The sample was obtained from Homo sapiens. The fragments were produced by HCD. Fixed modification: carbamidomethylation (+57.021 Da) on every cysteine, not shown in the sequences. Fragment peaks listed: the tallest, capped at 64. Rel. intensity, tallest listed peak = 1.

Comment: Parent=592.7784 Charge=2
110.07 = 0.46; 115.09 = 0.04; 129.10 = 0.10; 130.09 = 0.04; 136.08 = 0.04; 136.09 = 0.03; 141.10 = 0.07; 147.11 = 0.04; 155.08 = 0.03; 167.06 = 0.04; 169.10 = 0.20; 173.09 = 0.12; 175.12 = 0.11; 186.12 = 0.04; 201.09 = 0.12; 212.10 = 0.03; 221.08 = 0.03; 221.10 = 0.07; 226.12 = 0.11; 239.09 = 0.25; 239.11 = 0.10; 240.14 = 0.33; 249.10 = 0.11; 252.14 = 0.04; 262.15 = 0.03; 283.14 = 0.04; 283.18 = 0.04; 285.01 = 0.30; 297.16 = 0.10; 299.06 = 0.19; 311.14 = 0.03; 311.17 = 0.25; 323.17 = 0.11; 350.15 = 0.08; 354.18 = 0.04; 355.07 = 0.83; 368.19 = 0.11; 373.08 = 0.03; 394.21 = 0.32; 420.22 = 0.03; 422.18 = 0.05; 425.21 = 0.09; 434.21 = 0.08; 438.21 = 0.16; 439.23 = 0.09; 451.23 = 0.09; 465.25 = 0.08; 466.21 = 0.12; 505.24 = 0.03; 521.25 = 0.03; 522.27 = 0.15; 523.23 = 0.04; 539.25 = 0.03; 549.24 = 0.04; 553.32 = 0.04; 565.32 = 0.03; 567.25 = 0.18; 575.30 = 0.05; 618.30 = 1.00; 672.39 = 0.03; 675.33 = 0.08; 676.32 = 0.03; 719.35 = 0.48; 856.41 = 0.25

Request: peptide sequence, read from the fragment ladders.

For precursor m/z 592.7784 and charge 2+: neutral mass 1183.542 Da.

y series | from C-terminus | start H2O + H+ (19.018):
y1 175.12: +156.10 = R
y2 262.15: +87.03 = S
y3 422.18: +160.03 = C(+57.02)
y4 521.25: +99.07 = V
y5 618.30: +97.05 = P
y6 719.35: +101.05 = T
y7 856.41: +137.06 = H
Step from the final y ion to the whole peptide (MH+): 328.14 = a stretch of undetermined residues

Stepping through the b ions from the N-terminus, beginning from a proton (1.007):
b2 201.09: +200.08 = possibly A + E
b4 466.21: +265.12 = possibly H + Q
b5 567.25: +101.04 = T

Joining the ladders at b 201.09 and y 856.41: 128.06 = Q

So far the sequence reads {200.08}QHTPVCSR, with masses in place of the unread parts.

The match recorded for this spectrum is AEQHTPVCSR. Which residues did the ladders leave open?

200.08: AE, 200.080 by calculation
Its calculated mass is 1183.540 Da, and the precursor gives 1183.542.

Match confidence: 99%
Annotated peaks:
m/z 110.07: imm. H
m/z 173.09: a(2)
m/z 175.12: y(1)
m/z 201.09: b(2)
m/z 262.15: y(2)
m/z 311.14: b(3)-H2O
m/z 422.18: y(3)
m/z 438.21: a(4)
m/z 466.21: b(4)
m/z 521.25: y(4)
m/z 549.24: b(5)-H2O
m/z 567.25: b(5)
m/z 618.30: y(5)
m/z 719.35: y(6)
m/z 856.41: y(7)